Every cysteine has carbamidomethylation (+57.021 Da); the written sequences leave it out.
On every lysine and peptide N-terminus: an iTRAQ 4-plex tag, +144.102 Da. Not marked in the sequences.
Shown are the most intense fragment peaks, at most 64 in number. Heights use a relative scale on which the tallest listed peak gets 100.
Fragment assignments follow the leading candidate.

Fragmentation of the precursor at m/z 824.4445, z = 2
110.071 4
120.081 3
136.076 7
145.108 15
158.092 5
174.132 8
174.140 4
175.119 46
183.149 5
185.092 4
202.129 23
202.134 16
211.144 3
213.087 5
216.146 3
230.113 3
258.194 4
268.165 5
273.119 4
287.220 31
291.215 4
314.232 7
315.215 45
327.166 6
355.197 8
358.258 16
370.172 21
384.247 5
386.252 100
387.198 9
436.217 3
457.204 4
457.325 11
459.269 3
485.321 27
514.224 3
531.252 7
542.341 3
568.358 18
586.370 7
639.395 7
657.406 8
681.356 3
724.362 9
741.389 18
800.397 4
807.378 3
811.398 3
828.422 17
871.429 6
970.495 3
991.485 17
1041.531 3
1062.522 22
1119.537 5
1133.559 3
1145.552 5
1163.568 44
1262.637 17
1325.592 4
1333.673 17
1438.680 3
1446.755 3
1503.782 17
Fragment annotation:
| m/z | ion |
|---|---|
| 175.119 | y1 |
| 387.198 | y3 |
| 531.252 | y5 |
| 741.389 | y7 |
| 828.422 | y8 |
| 991.485 | y9 |
| 1062.522 | y10 |
| 1163.568 | y11 |
| 1262.637 | y12 |
| 1333.673 | y13 |
| 1446.755 | y14 |
| 202.129 | b1 |
| 315.215 | b2 |
| 386.252 | b3 |
| 485.321 | b4 |
| 586.370 | b5 |
| 657.406 | b6 |
| 158.092 | y1-NH3 |
| 273.119 | y2-NH3 |
| 370.172 | y3-NH3 |
| 457.204 | y4-NH3 |
| 514.224 | y5-NH3 |
| 724.362 | y7-NH3 |
| 811.398 | y8-NH3 |
| 1145.552 | y11-H2O |
| 568.358 | b5-H2O |
| 639.395 | b6-H2O |
| 287.220 | a2 |
| 358.258 | a3 |
| 457.325 | a4 |
| 183.149 | int PL-CO |
| 185.092 | int SP |
| 211.144 | int PL |
| 213.087 | int PD |
| 268.165 | int PLG |
| 355.197 | int SPLG |
| 136.076 | immonium Y |
| 145.108 | cleaved tag |
Candidate: GIAVTAYSPLGSPDR (99%)
Mods: only the fixed ones
Elemental formula: C70[13C]3H118N19[15N]O23
Precursor mass error: -0.3 ppm
Share of listed intensity explained: 82%
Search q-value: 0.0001
Protein: Aldo-keto reductase family 1 member B7 (Akr1b7, P21300)
Protein positions: 204-218
Taxon: Mus musculus
Precursor neutral mass: 1646.874 Da
Stretches of unproven order: P9-L10, G11-S12, P13-D14

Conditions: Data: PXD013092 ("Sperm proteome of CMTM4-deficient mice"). The specimen is from Mus musculus. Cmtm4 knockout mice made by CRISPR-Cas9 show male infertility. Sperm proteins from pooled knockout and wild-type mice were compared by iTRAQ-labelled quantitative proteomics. Digestion of the proteins employed trypsin. Instrument: Q Exactive.